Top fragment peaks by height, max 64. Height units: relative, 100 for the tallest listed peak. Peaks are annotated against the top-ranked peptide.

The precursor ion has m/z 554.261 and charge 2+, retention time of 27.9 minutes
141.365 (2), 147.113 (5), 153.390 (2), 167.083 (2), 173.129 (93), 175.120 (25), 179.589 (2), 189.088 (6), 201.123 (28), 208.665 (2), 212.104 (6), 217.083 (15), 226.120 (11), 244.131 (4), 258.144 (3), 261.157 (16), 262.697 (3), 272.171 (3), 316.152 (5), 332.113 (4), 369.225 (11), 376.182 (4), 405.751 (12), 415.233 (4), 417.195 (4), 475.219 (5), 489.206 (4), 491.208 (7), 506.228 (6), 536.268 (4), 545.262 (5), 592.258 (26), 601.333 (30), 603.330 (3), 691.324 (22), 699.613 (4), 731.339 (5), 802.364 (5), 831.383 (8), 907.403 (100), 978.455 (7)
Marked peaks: 907.403 [y8] | 173.129 [a2] | 201.123 [b2] | 592.258 [y5] | 691.324 [y6] | 261.157 [y2] | 217.083 [internal SE] | 491.208 [y4] | 189.088 [internal SE-CO] | 147.113 [y1] | 545.262 [precursor-H2O(2+)] | 802.364 [y7-H2O] | 316.152 [internal VSE] | 376.182 [y3] | 244.131 [y2-NH3] | 417.195 [b4]
Assignment: TVSEVTDDNK
Chance of being right: 99%
PTMs: none | Elemental formula: C44H74N12O21 | Monoisotopic mass: 1106.5091 Da | Matched intensity: 67% | Bonds covered: 7 of 9 | Precursor neutral mass: 1106.507 Da
Looks chimeric with: KFDDPQTQK, charge 2, m/z 553.78; its peaks: 506.228 [b4] | 601.333 [y5] | 731.339 [b6] | 831.383 [y7] | 978.455 [y8]

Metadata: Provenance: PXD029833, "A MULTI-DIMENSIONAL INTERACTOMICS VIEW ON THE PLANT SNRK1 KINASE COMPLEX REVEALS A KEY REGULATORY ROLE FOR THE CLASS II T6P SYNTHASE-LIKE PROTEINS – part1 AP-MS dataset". organism=Arabidopsis thaliana. The proteins had been digested by trypsin.